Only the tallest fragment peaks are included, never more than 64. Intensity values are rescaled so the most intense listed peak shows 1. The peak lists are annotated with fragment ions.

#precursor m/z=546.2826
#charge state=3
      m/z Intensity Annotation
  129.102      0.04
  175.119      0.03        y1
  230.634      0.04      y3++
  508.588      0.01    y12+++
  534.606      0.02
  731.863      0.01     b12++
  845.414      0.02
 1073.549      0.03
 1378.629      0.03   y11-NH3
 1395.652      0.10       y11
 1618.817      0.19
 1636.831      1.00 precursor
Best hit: LKDVLLQVDDERR with a calcium ion in place of two protons (+37.947 Da) (unlocalised) (prob. 40%)
Precursor neutral mass: 1635.826 Da

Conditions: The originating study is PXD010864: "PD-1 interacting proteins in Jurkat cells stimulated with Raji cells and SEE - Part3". Sample from Homo sapiens. Affinity purification-mass spectrometry of Twin-Strep-tagged PD-1 expressed in Jurkat T cells to define the PD-1 interactome after contact with Raji B cells, with or without PD-L1 and the superantigen SEE. Cells were lysed before or 2 and 5 min after contact, with untagged PD-1 Jurkat cells as specificity controls, in three biological replicates. The runs here are peak lists from data-dependent runs used for spectral library building. Experimental condition: strain: Jurkat T cells with Raji B cells; material: cell lysate; extract: Strep-Tactin affinity purification of PD-1 complexes. Digestion: trypsin. The peptides were measured on Orbitrap Fusion Lumos. Multiply charged fragments may be listed at their singly charged m/z, since the data were charge-deconvoluted.